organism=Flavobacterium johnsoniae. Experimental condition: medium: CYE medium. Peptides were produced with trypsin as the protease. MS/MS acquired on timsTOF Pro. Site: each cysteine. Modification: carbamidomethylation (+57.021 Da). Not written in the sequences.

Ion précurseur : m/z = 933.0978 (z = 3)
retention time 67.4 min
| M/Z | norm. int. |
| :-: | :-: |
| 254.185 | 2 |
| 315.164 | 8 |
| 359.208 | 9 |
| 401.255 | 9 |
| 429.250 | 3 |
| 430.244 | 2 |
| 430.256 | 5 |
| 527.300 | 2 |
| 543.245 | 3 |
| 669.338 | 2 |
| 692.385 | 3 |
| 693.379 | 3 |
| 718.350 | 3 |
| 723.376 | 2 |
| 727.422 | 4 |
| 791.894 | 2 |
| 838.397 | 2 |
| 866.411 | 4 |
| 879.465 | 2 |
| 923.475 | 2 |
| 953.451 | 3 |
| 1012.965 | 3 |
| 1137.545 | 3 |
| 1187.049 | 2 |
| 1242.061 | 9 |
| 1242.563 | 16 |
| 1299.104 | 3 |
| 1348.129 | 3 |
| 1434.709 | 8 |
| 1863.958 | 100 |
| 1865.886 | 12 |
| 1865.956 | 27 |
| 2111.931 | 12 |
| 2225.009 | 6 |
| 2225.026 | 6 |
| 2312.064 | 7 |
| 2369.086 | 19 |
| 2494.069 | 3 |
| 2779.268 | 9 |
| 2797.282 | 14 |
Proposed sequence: NSLNGSLSAQFTSKDYMDDYSANLR 0.90
Chemical formula: C118H181N33O44S | Matched intensity: 31%
Peak labels: 315.16 b3, 718.35 b14^2, 723.38 y6, 838.40 y7, 953.45 y8, 1012.97 y17^2, 1242.06 y22^2, 1242.56 y22^2 M+1, 2111.93 y18, 2225.03 y19, 2312.06 y20, 2369.09 y21, 2797.28 precursor